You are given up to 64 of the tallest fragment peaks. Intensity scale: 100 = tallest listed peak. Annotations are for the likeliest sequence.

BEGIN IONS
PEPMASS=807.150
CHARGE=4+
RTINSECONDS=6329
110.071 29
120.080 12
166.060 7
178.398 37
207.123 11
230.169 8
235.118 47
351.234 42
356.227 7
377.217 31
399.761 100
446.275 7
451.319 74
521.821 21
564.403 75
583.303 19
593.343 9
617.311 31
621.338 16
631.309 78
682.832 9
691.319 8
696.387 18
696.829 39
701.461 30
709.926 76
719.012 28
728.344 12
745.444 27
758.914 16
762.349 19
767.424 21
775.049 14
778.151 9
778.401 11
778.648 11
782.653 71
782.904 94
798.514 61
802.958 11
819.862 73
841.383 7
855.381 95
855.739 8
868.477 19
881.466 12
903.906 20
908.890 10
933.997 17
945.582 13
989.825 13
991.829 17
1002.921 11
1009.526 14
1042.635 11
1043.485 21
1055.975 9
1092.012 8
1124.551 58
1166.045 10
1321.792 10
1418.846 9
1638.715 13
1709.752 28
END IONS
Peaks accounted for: 451.319 y1+, 564.403 y2+, 701.461 y3+, 351.234 y3++, 798.514 y4+, 399.761 y4++, 945.582 y5+, 1042.635 y6+, 521.821 y6++, 758.914 y10++, 583.303 b2+, 696.387 b3+, 767.424 b4+, 881.466 b5+, 1009.526 b6+, 1124.551 b7+, 631.309 b8++, 696.829 b9++, 762.349 b10++, 1638.715 b11+, 819.862 b11++, 1709.752 b12+, 855.381 b12++, 903.906 b13++, 1321.792 y9-H3PO4+, 1418.846 y10-H3PO4+, 709.926 y10-H3PO4++, 745.444 y11-H3PO4++, 802.958 y12-H3PO4++, 868.477 y13-H3PO4++, 933.997 y14-H3PO4++, 1043.485 b16-H3PO4++, 1092.012 b17-H3PO4++, 782.653 precursor-H3PO4++++, 207.123 int(PH-CO), 235.118 int(PH), 110.071 imm. H, 120.080 imm. F, 782.904 precursor-H3PO4++++ 13C
Candidate: (+304.21)-YDLANQDHMMDAPPLS(+79.97)PFPHIK(+304.21) [secure]
Mods: a TMTpro tag on the N-terminus, phosphorylation on S16 and a TMTpro tag on K22 | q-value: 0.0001 | Species: Homo sapiens | Order not fixed by the main ion series: Y1-D2, P14-S16

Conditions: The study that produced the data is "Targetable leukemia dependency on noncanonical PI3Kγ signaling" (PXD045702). Sample source (organism): Homo sapiens. Recorded for this sample: extract: phosphopeptide enrichment (Fe-NTA). Enzymatic digestion was performed using trypsin. MS instrument: Orbitrap Fusion Lumos | fragmentation: HCD.